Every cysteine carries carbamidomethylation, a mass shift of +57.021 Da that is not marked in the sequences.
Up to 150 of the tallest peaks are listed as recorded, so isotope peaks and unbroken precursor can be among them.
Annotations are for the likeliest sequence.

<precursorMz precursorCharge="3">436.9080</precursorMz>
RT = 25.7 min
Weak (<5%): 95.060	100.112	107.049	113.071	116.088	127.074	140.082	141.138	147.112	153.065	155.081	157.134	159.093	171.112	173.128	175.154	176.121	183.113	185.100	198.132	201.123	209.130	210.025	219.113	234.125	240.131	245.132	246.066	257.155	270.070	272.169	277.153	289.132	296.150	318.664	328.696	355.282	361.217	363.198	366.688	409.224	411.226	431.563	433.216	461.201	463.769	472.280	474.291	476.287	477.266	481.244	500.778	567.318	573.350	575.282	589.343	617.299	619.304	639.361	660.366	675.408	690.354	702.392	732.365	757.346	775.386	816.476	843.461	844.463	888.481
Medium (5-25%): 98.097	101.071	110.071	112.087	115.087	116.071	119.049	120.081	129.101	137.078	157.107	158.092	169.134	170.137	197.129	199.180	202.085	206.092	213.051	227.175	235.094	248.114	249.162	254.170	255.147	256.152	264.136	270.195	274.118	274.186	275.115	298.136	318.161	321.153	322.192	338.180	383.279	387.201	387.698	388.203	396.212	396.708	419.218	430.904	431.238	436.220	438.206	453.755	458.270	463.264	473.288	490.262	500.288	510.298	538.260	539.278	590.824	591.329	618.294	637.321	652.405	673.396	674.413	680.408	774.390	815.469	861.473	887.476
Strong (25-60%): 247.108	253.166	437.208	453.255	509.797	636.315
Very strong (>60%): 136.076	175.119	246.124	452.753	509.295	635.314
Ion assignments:
| m/z | ion |
|---|---|
| 136.076 | immonium Y |
| 635.314 | y5+ |
| 175.119 | y1+ |
| 452.753 | y7++ |
| 509.295 | y8++ |
| 509.797 | y8++ isotope |
| 453.255 | y7++ isotope |
| 636.315 | y5+ isotope |
| 274.118 | b2-H2O+ |
| 396.212 | y6++ |
| 112.087 | immonium R-NH3 |
| 538.260 | y4+ |
| 158.092 | y1-NH3+ |
| 318.161 | y5++ |
| 199.180 | internal LL-CO |
| 387.201 | b3-H2O+ |
| 430.904 | precursor-H2O+++ |
| 618.294 | y5-NH3+ |
| 590.824 | y9++ |
| 383.279 | internal LLR |
| 431.238 | precursor-H2O+++ isotope |
| 510.298 | y8++ 2nd isotope |
| 774.390 | y6-NH3+ |
| 264.136 | a2+ |
| 388.203 | b3-H2O+ isotope |
| 591.329 | y9++ isotope |
| 453.755 | y7++ 2nd isotope |
| 887.476 | y7-NH3+ |
| 137.078 | immonium Y isotope |
| 321.153 | y2-NH3+ |
| 101.071 | a1+ |
| 338.180 | y2+ |
| 227.175 | internal LL |
| 637.321 | y5+ 2nd isotope |
| 157.107 | y1-H2O+ |
| 500.288 | b4-H2O+ |
| 155.081 | internal PG |
| 328.696 | b5-H2O++ |
| 176.121 | y1+ isotope |
| 318.664 | y5++ isotope |
| 617.299 | y5-H2O+ |
| 277.153 | internal YL |
| 481.244 | y3+ |
| 775.386 | y6-NH3+ isotope |
| 888.481 | y7-NH3+ isotope |
| 500.778 | y8-NH3++ |
| 461.201 | internal PGE[Methyl]Y |
| 477.266 | b8-H2O++ |
| 159.093 | y1-NH3+ isotope |
Peptide: QYLLRPGE[Methyl]YR (0.90)
Modifications: methylation on E8
Molecular formula: C60H93N17O16
Precursor mass error: +2.7 ppm
Share of listed intensity explained: 55%
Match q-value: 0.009
Measured neutral mass: 1307.702 Da
Residues the ladder does not order: none

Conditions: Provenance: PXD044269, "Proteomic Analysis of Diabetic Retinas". Sample species: Mus musculus. Sample conditions: strain: C57BL/6J; material: retina; extract: global proteome (no glycan enrichment). The proteins were cleaved with trypsin. MS instrument: LTQ Orbitrap Velos | fragmentation: HCD.